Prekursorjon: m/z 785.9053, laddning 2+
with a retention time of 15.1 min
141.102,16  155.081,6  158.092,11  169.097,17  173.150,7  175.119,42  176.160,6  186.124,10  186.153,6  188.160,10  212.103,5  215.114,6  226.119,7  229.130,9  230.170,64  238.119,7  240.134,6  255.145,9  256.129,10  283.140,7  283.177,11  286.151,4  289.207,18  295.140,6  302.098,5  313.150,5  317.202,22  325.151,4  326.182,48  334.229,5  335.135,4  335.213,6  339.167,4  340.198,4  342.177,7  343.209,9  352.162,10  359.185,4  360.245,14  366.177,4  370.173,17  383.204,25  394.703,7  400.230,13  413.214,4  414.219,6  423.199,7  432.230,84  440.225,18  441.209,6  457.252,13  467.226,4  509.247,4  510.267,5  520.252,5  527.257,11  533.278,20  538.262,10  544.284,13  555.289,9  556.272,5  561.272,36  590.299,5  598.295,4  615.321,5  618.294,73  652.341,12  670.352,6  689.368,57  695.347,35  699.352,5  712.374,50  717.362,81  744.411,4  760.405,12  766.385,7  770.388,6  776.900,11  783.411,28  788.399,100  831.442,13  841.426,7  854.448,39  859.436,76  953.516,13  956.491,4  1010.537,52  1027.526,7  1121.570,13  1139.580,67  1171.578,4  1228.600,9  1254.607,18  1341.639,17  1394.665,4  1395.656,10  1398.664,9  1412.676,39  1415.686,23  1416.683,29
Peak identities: 175.12 (y1+ +R) | 343.21 (y3+ +PA) | 400.23 (y4+ +G) | 457.25 (y5+ +G) | 544.28 (y6+ +S) | 615.32 (y7+ +A) | 712.37 (y8+ +P) | 783.41 (y9+ +A) | 854.45 (y10+ +A) | 953.52 (y11+ +V) | 1010.54 (y12+ +G) | 1139.58 (y13+ +E) | 1254.61 (y14+ +D) | 317.20 (b1+ +[TMT6plex]-S) | 432.23 (b2+ +D) | 561.27 (b3+ +E) | 618.29 (b4+ +G) | 717.36 (b5+ +V) | 788.40 (b6+ +A) | 859.44 (b7+ +A) | 956.49 (b8+ +P) | 1027.53 (b9+ +A) | 1171.58 (b11+ +SG) | 1228.60 (b12+ +G) | 158.09 (y1-NH3+) | 229.13 (y2-NH3+) | 326.18 (y3-NH3+) | 383.20 (y4-NH3+) | 440.23 (y5-NH3+) | 527.26 (y6-NH3+) | 598.30 (y7-NH3+) | 695.35 (y8-NH3+) | 766.39 (y9-NH3+) | 1121.57 (y13-H2O+) | 414.22 (b2-H2O+) | 699.35 (b5-H2O+) | 770.39 (b6-H2O+) | 841.43 (b7-H2O+) | 289.21 (a1+) | 533.28 (a3+) | 590.30 (a4+) | 689.37 (a5+) | 760.41 (a6+) | 831.44 (a7+) | 776.90 (precursor-H2O++) | 141.10 (int. AP-CO) | 155.08 (int. GP) | 169.10 (int. AP) | 212.10 (int. GGP) | 226.12 (int. GPA) | 238.12 (int. PAS-H2O) | 240.13 (int. AAP) | 256.13 (int. PAS) | 283.14 (int. GGPA) | 302.10 (int. DEG) | 313.15 (int. PASG) | 370.17 (int. PASGG) | 467.23 (int. PASGGP) | 230.17 (whole tag)
Potential peptides: {"[TMT6plex]-SDEGVAAPASGGPAR": "99%"}
PTMs: a TMT 6/10/11-plex tag on the N-terminus
Elemental formula: C62[13C]4H108N19[15N]O24
Theoretical neutral mass: 1569.7950 Da
Mass error: +0.7 ppm
Intensity explained: 80%
Bond coverage: 13 of 14
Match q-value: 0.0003
Source protein: Bridge-like lipid transfer protein family member 3A (Bltp3a, A0A8I5ZTR4)
Residues: 1072-1086
Taxon: Rattus norvegicus
Stretches of unproven order: P13-A14

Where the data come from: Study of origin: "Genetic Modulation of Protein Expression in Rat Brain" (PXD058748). This sample is of Rattus norvegicus origin. The sample: material: whole brain. Peptides were generated by digestion with trypsin. Run on Orbitrap Fusion, fragmented with HCD.